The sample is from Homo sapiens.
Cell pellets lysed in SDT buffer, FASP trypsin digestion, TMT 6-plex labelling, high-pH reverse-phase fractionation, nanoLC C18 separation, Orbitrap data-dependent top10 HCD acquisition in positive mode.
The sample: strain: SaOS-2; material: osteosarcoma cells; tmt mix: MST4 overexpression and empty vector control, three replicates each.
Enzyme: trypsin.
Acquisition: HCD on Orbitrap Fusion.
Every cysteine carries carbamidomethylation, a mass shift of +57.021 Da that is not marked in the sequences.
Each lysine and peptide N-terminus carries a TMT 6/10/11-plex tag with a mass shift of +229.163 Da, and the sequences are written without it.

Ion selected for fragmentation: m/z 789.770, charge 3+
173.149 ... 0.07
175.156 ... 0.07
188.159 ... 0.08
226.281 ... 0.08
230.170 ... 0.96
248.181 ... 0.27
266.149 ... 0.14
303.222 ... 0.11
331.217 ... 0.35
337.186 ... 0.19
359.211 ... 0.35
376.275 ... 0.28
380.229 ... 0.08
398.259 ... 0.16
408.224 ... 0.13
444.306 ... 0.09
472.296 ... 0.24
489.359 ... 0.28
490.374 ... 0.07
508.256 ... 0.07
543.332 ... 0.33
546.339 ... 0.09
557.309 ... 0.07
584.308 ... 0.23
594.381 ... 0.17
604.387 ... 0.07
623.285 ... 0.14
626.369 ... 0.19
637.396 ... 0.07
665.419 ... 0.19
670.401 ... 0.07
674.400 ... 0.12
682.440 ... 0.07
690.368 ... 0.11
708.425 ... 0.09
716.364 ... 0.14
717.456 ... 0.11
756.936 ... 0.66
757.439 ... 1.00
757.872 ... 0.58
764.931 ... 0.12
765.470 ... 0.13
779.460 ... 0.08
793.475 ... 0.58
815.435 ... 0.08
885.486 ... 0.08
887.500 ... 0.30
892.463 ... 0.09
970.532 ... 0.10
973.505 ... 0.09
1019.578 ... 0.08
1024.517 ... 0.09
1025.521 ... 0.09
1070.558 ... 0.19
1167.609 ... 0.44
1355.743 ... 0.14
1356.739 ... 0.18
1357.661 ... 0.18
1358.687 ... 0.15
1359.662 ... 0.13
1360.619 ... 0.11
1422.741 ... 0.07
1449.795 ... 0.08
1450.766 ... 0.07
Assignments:
mz,ion
716.364,y8
815.435,y9
408.224,y9²⁺
973.505,y11
1070.558,y12
1167.609,y13
584.308,y13²⁺
398.259,b2
594.381,b4
665.419,b5
793.475,b6
230.170,whole tag
ID: PAPVAQPPAAAPPSAVGSSAAAPR (confidence 0.90)
PTMs: only the fixed ones; Calculated mass: 2366.2909 Da; Share of listed intensity explained: 28%; Cleavages seen: 9 of 23; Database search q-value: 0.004